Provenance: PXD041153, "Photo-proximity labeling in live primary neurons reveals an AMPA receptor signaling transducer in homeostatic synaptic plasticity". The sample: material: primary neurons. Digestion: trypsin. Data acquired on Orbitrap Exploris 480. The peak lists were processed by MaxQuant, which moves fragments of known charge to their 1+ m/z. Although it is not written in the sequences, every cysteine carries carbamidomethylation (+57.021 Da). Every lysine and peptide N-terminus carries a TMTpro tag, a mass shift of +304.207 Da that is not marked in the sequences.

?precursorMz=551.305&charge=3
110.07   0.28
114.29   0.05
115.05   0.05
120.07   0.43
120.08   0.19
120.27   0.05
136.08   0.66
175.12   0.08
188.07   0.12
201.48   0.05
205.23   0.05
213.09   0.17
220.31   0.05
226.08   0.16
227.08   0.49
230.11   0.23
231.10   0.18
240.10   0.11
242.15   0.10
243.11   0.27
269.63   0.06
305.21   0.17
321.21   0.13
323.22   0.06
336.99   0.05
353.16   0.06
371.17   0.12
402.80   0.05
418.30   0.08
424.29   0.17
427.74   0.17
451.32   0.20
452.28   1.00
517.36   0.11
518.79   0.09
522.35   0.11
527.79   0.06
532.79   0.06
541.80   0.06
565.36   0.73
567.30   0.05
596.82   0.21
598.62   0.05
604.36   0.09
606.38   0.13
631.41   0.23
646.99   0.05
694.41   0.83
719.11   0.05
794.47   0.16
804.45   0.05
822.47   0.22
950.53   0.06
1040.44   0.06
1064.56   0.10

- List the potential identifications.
  FLEQQNQVLQT 0.99

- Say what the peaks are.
  452.28	b1
694.41	b3
565.36	b2
120.07	y1
243.11	int QN
230.11	y2-18
822.47	b4
120.08	Imm-F
231.10	y2-17
305.21	cleaved tag
424.29	a1
794.47	a4
371.17	int QQN
1064.56	b6
242.15	int LQ
950.53	b5
804.45	b4-18

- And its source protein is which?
  Keratin, type II cytoskeletal 73 (Krt73, Q6IG03), residues 151 to 161 (not unique: other genes encoding it, 4).

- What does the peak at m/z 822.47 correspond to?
  Peak m/z 822.47 -> b4: the first 4 residues (FLEQ), charge 1+.

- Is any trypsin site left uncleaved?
  No site was missed.